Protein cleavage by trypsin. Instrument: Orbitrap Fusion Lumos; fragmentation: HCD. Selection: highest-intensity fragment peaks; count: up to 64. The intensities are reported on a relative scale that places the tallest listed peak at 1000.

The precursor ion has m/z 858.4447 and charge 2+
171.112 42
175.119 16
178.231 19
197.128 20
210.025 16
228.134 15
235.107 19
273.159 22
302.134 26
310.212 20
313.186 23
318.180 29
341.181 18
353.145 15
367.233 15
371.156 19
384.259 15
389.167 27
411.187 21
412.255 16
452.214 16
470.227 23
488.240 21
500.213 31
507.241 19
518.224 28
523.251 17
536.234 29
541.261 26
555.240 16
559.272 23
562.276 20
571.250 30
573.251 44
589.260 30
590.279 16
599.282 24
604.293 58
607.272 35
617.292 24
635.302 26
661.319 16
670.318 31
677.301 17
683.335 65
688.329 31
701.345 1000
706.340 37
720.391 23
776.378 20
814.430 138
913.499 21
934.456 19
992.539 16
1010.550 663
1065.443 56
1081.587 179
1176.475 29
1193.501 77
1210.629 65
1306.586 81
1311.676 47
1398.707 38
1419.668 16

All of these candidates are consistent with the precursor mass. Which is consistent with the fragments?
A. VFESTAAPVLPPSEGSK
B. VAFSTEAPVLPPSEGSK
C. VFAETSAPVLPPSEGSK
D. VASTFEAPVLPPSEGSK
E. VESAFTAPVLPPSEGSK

It's B: VAFSTEAPVLPPSEGSK.

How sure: near certain, 99%
Labelled peaks:
171.11,b2
197.13,int(PV)
235.11,int(FS)
302.13,int(TEA)
310.21,int(PVL)
318.18,b3
371.16,int(PSEG)
389.17,int(STEA)
411.19,int(PPSE)
507.24,y5
555.24,int(PPSEGS)
604.29,y6
617.29,b6-H2O
635.30,b6
683.34,y7-H2O
688.33,b7-H2O
701.35,y7
706.34,b7
814.43,y8
913.50,y9
992.54,y10-H2O
1010.55,y10
1081.59,y11
1210.63,y12
1311.68,y13
1398.71,y14